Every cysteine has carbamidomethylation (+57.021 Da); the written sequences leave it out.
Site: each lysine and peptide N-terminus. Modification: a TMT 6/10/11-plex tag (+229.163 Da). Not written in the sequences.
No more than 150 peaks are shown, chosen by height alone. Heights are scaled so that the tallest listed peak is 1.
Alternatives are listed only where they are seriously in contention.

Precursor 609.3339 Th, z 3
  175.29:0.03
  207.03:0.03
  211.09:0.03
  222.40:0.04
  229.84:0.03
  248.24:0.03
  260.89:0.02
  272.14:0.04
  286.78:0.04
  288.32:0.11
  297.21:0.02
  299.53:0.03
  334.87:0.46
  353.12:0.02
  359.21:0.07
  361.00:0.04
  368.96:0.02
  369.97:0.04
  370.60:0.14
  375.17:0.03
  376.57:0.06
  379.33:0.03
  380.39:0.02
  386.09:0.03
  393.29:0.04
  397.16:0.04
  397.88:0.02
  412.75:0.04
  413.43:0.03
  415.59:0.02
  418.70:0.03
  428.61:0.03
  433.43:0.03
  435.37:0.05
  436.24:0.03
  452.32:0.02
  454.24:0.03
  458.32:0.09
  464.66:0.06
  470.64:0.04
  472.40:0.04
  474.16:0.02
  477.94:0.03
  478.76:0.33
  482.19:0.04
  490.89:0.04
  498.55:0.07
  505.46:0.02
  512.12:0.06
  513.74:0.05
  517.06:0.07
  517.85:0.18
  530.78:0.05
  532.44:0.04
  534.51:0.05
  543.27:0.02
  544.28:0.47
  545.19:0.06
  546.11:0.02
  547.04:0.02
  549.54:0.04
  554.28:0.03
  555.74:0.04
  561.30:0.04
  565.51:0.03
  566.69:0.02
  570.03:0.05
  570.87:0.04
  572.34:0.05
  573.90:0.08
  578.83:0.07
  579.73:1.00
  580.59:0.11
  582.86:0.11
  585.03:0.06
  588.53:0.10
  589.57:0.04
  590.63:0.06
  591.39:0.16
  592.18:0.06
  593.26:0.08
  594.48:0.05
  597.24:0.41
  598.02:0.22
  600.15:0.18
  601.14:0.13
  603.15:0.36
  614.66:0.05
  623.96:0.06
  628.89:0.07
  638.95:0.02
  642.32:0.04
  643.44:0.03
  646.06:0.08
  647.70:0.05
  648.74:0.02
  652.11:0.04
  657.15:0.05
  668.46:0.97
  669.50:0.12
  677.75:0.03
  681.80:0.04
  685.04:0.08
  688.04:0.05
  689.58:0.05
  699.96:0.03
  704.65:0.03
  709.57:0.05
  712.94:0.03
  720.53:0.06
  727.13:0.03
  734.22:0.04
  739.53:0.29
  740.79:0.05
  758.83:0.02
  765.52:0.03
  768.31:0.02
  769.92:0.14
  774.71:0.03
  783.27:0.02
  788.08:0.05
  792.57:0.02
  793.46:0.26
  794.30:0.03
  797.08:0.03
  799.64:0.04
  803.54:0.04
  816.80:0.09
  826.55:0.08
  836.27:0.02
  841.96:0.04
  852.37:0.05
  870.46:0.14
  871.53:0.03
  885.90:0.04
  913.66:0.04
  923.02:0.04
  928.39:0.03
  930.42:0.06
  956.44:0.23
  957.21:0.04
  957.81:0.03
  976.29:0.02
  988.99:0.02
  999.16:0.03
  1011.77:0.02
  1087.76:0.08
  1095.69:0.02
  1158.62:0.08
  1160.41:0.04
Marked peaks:
y2 288.32
y3 359.21
y4 458.32
y6 668.46
y6++ 334.87
y7 739.53
y7++ 370.60
y8 870.46
b4 793.46
b5 956.44
b5++ 478.76
b6++ 544.28
b7 1158.62
b7++ 579.73
b9++ 685.04
b11++ 769.92
b12++ 826.55
p-H2O+++ 603.15
y6 isotope 669.50
b4 isotope 794.30
y8 isotope 871.53
Hits:
- WTEFYMAPLVALR	confident
Modified residues: only the fixed ones
Molecular formula: C85[13C]4H133N18[15N]O20S
Mass error: -0.0 ppm
Matched intensity: 47%
From protein: Uncharacterized protein (PAPYR_10696, A0ABQ8U958)
Organism: Paratrimastix pyriformis

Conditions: In terms of species, the sample is from Paratrimastix pyriformis. Sample details: material: cells; tmt channels: differential centrifugation subcellular fractions (LOPIT). Proteolysis: trypsin. Fragmentation by CID; spectra measured on Orbitrap Fusion. Fragments were measured at unit resolution, so match them within 0.5 m/z.